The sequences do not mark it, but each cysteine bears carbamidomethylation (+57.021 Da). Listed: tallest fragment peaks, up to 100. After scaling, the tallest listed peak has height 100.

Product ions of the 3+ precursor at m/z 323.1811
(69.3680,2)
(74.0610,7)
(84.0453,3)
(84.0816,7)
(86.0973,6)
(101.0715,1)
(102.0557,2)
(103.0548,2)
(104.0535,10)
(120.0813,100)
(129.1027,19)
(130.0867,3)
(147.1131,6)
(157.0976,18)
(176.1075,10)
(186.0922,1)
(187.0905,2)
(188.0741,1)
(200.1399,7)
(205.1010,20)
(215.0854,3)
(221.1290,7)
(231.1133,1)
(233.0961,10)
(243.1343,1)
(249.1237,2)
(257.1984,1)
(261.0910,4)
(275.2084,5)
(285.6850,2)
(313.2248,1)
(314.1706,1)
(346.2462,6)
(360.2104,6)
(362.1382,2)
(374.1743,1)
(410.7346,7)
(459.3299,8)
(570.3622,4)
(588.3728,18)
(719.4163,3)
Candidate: FTMELAKK (firm, 99%)
Modified residues: none; Calculated mass: 966.5208 Da; Precursor mass error: +0.7 ppm; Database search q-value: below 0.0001; From protein: Glutamate dehydrogenase 1, mitochondrial (Glud1, P26443); Location: 205-212; Neutral mass: 966.521 Da; Residues whose order the peaks leave open: none
Peak assignments: 147.1131 [y1], 74.0610 [y1(2+)], 275.2084 [y2], 346.2462 [y3], 459.3299 [y4], 588.3728 [y5], 719.4163 [y6], 360.2104 [y6(2+)], 410.7346 [y7(2+)], 249.1237 [b2], 129.1027 [y1-18], 130.0867 [y1-17], 257.1984 [y2-18], 570.3622 [y5-18], 285.6850 [y5-18(2+)], 231.1133 [b2-18], 221.1290 [a2], 200.1399 [internal AK], 205.1010 [internal TM-28], 215.0854 [internal TM-18], 233.0961 [internal TM], 243.1343 [internal EL], 261.0910 [internal ME], 313.2248 [internal LAK], 314.1706 [internal ELA], 362.1382 [internal TME], 374.1743 [internal MEL], 84.0453 [imm. E-18], 84.0816 [imm. K-17], 86.0973 [imm. L/I], 102.0557 [imm. E], 104.0535 [imm. M], 120.0813 [imm. F]

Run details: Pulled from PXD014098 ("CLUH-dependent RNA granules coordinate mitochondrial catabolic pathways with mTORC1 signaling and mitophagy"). Taxon: Mus musculus. The sample: material: primary hepatocytes; genotype: liver-specific Cluh knockout. Enzyme used for proteolysis: trypsin. Instrument: Q Exactive, HCD.